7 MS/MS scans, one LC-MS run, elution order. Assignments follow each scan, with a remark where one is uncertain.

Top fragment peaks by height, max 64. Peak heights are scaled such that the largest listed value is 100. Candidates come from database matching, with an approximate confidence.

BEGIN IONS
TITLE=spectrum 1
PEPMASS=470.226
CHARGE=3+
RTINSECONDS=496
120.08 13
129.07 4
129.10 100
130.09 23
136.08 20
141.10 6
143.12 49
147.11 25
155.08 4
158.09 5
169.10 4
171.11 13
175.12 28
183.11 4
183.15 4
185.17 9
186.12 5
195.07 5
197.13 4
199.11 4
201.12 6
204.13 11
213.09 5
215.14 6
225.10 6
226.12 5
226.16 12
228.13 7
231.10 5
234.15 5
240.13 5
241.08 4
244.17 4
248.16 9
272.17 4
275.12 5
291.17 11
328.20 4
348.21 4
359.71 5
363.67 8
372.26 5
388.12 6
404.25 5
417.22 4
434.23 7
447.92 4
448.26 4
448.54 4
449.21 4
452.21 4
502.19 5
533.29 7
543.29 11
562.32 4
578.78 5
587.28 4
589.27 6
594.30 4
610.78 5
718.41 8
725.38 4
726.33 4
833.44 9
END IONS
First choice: AVEEM[+15.9949]N[+0.9840]GKEISGK
ID confidence: confident, 99%
Competing matches: none close
Modified residues: oxidation on M5 and deamidation on N6
Backbone bonds with an ion: 8 of 12
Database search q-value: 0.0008
From protein: Polyadenylate-binding protein 4 (PABPC4, Q13310)
Stretches of unproven order: A1-V2, E3-M5, G7-K8
Annotated peaks:
m/z 147.11: y1
m/z 204.13: y2
m/z 291.17: y3
m/z 404.25: y4
m/z 533.29: y5
m/z 718.41: y7
m/z 359.71: y7 2+
m/z 833.44: y8
m/z 417.22: y8 2+
m/z 171.11: b2
m/z 129.10: y1-H2O
m/z 130.09: y1-NH3
m/z 186.12: y2-H2O
m/z 610.78: y11-H2O 2+
m/z 143.12: a2

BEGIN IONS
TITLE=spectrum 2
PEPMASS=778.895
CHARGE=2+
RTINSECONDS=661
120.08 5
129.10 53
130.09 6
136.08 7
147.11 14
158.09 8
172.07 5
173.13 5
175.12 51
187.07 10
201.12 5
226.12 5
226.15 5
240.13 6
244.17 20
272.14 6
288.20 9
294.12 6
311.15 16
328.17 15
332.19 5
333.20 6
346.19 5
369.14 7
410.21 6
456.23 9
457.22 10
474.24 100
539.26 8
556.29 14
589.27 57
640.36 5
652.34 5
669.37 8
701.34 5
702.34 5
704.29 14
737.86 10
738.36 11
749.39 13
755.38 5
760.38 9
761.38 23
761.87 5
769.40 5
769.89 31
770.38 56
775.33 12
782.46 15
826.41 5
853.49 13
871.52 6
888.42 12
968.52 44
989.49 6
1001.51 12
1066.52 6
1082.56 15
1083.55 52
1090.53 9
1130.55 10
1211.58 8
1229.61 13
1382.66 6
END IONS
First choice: NGRVEIIAN[+0.9840]DQGNR
ID confidence: confident, 99%
Competing matches: none close
Modified residues: deamidation on N9
Backbone bonds with an ion: 11 of 13
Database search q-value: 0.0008
From protein: Endoplasmic reticulum chaperone BiP (HSPA5, P11021)
Stretches of unproven order: N1-G2, G12-N13
Annotated peaks:
m/z 175.12: y1
m/z 346.19: y3
m/z 474.24: y4
m/z 589.27: y5
m/z 704.29: y6
m/z 775.33: y7
m/z 888.42: y8
m/z 1001.51: y9
m/z 1130.55: y10
m/z 1229.61: y11
m/z 172.07: b2
m/z 328.17: b3
m/z 556.29: b5
m/z 669.37: b6
m/z 782.46: b7
m/z 853.49: b8
m/z 968.52: b9
m/z 1083.55: b10
m/z 1382.66: b13
m/z 158.09: y1-NH3
m/z 272.14: y2-NH3
m/z 456.23: y4-H2O
m/z 457.22: y4-NH3
m/z 311.15: b3-NH3
m/z 410.21: b4-NH3
m/z 539.26: b5-NH3
m/z 652.34: b6-NH3
m/z 1066.52: b10-NH3
m/z 769.89: precursor-H2O 2+
m/z 770.38: precursor-NH3 2+
m/z 187.07: internal AN[+0.9840]

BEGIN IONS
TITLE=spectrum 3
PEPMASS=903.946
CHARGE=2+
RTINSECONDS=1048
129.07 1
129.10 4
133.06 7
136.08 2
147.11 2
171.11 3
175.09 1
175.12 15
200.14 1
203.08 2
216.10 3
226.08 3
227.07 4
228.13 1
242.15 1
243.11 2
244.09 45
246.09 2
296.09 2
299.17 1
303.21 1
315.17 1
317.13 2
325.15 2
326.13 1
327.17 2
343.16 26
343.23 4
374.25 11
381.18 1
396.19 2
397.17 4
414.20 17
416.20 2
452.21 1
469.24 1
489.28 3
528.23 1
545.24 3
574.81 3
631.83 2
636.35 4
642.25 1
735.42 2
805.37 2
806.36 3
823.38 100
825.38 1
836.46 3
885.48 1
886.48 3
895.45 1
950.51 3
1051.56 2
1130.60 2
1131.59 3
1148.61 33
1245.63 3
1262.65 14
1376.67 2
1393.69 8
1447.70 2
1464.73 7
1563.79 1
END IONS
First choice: NQ[+0.9840]VAMNPTNTVFDAKR
ID confidence: tentative, 55%
Competing matches: N[+0.9840]QVAMNPTNTVFDAKR, tentative, 45%
From protein: Heat shock cognate 71 kDa protein (HSPA8, P11142)
Annotated peaks (first sequence):
m/z 175.12: y1
m/z 303.21: y2
m/z 374.25: y3
m/z 489.28: y4
m/z 636.35: y5
m/z 735.42: y6
m/z 836.46: y7
m/z 950.51: y8
m/z 1051.56: y9
m/z 1148.61: y10
m/z 574.81: y10 2+
m/z 1262.65: y11
m/z 631.83: y11 2+
m/z 1393.69: y12
m/z 1464.73: y13
m/z 1563.79: y14
m/z 244.09: b2
m/z 343.16: b3
m/z 414.20: b4
m/z 545.24: b5
m/z 1130.60: y10-H2O
m/z 1131.59: y10-NH3
m/z 1245.63: y11-NH3
m/z 1376.67: y12-NH3
m/z 1447.70: y13-NH3
m/z 226.08: b2-H2O
m/z 227.07: b2-NH3
m/z 325.15: b3-H2O
m/z 326.13: b3-NH3
m/z 396.19: b4-H2O
m/z 397.17: b4-NH3
m/z 642.25: b6-NH3
m/z 216.10: a2
m/z 315.17: a3
m/z 171.11: internal VA
m/z 175.09: internal AM-CO
m/z 200.14: internal AK
m/z 203.08: internal AM
m/z 246.09: internal MN
m/z 317.13: internal AMN
m/z 416.20: internal VAMN

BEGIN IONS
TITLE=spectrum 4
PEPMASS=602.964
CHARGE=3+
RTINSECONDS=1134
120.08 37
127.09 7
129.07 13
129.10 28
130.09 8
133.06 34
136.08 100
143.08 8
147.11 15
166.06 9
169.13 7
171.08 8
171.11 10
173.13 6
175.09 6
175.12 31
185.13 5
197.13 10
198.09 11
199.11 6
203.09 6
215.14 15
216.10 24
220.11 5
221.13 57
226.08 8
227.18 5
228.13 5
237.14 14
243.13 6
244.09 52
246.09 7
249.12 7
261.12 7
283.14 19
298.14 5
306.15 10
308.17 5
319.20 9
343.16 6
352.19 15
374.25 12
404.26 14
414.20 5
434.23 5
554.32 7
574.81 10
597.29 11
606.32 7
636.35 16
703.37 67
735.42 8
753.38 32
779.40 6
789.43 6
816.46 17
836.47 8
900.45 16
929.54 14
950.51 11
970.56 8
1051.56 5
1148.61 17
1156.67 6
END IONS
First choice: N[+0.9840]QVAMNPTNTVFDAKR
ID confidence: leaning, 80%
Competing matches: NQ[+0.9840]VAMNPTNTVFDAKR, doubtful, 20%
From protein: Heat shock cognate 71 kDa protein (HSPA8, P11142)
Annotated peaks (first sequence):
m/z 175.12: y1
m/z 374.25: y3
m/z 636.35: y5
m/z 735.42: y6
m/z 950.51: y8
m/z 1051.56: y9
m/z 1148.61: y10
m/z 574.81: y10 2+
m/z 244.09: b2
m/z 343.16: b3
m/z 414.20: b4
m/z 226.08: b2-H2O
m/z 216.10: a2
m/z 597.29: precursor-NH3 3+
m/z 120.08: Imm-F

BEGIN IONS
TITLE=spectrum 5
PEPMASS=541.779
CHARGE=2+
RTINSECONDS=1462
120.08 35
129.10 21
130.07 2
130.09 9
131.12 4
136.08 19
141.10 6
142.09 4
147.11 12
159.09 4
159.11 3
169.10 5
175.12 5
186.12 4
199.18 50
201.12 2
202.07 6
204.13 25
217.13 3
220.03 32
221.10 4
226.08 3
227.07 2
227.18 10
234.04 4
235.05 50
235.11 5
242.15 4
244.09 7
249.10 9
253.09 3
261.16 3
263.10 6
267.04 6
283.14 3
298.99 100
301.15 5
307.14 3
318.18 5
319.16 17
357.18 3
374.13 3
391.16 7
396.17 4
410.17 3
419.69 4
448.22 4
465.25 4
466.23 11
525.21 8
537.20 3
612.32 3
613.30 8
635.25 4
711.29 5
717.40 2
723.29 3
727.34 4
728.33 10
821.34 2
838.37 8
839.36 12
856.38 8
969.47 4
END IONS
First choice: LLQDFFN[+0.9840]GK
ID confidence: confident, 99%
Competing matches: none close
Modified residues: deamidation on N7
Backbone bonds with an ion: 8 of 8
Stretches of unproven order: none
Annotated peaks:
m/z 147.11: y1
m/z 204.13: y2
m/z 319.16: y3
m/z 466.23: y4
m/z 613.30: y5
m/z 728.33: y6
m/z 856.38: y7
m/z 969.47: y8
m/z 227.18: b2
m/z 129.10: y1-H2O
m/z 130.09: y1-NH3
m/z 186.12: y2-H2O
m/z 301.15: y3-H2O
m/z 448.22: y4-H2O
m/z 838.37: y7-H2O
m/z 839.36: y7-NH3
m/z 419.69: y7-H2O 2+
m/z 199.18: a2
m/z 357.18: internal LQD
m/z 391.16: internal QDF
m/z 410.17: internal DFF
m/z 120.08: Imm-F

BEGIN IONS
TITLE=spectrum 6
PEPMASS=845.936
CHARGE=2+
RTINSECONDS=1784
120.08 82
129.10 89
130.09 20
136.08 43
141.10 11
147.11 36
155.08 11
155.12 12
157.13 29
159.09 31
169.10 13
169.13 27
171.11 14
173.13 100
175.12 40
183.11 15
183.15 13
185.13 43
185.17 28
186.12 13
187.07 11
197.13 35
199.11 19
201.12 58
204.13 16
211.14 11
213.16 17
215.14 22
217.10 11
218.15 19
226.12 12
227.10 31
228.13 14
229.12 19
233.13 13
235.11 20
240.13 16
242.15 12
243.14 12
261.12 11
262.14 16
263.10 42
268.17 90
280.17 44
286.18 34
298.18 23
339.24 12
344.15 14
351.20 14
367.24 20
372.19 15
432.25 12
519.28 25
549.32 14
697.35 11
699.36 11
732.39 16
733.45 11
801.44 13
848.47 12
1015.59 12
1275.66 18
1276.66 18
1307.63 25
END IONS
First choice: FDIDANGILNVSAVDK
ID confidence: fairly confident, 90%
Competing matches: none close
Modified residues: none
Backbone bonds with an ion: 7 of 15
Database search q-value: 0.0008
From protein: Heat shock cognate 71 kDa protein (HSPA8, P11142)
Peptide ends: one end was not made by the enzyme
Stretches of unproven order: F1-D2, I3-N6, G7-L9, N10-V11, A13-V14
Annotated peaks:
m/z 147.11: y1
m/z 262.14: y2
m/z 432.25: y4
m/z 519.28: y5
m/z 732.39: y7
m/z 1015.59: y10
m/z 263.10: b2
m/z 129.10: y1-H2O
m/z 130.09: y1-NH3
m/z 235.11: a2
m/z 120.08: Imm-F

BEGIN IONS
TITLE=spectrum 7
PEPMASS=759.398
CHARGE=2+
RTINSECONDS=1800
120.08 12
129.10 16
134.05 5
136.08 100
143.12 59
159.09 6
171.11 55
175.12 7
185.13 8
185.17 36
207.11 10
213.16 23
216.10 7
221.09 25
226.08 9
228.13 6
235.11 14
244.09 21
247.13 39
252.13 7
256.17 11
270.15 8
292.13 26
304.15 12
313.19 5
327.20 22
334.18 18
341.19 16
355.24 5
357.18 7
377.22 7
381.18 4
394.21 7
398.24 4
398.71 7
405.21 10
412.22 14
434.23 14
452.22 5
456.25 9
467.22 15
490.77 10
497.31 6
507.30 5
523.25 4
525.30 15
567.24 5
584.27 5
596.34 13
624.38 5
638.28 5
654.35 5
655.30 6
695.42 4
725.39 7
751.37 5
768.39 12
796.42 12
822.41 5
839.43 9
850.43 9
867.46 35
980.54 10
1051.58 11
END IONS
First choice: VINEPTAAALAYGLD
ID confidence: confident, 99%
Competing matches: none close
Modified residues: none
Backbone bonds with an ion: 12 of 14
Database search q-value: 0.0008
From protein: Stress-70 protein, mitochondrial (HSPA9, P38646)
Peptide ends: one end was not made by the enzyme
Stretches of unproven order: V1-I2, P5-T6
Annotated peaks:
m/z 134.05: y1
m/z 247.13: y2
m/z 304.15: y3
m/z 467.22: y4
m/z 213.16: b2
m/z 327.20: b3
m/z 456.25: b4
m/z 654.35: b6
m/z 725.39: b7
m/z 796.42: b8
m/z 867.46: b9
m/z 980.54: b10
m/z 1051.58: b11
m/z 850.43: b9-NH3
m/z 185.17: a2
m/z 252.13: internal PTA-H2O
m/z 256.17: internal AAL
m/z 270.15: internal PTA
m/z 292.13: internal AYG
m/z 334.18: internal YGL
m/z 341.19: internal PTAA
m/z 357.18: internal INE
m/z 405.21: internal LAYG
m/z 412.22: internal PTAAA
m/z 525.30: internal PTAAAL
m/z 136.08: Imm-Y

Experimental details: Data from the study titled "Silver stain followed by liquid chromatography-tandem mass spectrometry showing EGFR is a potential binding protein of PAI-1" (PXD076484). Derived from Homo sapiens. The study sought proteins binding plasminogen activator inhibitor-1 (PAI-1, SERPINE1) in human pancreatic ductal adenocarcinoma cells. Flag-tagged PAI-1 was immunoprecipitated from Panc-1 cells, separated by gel with silver staining, and analysed by LC-MS/MS; EGFR emerged as a candidate binding partner. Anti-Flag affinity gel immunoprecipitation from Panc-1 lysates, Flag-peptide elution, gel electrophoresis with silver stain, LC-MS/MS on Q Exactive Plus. The sample was digested using trypsin. Instrument: Q Exactive Plus, HCD.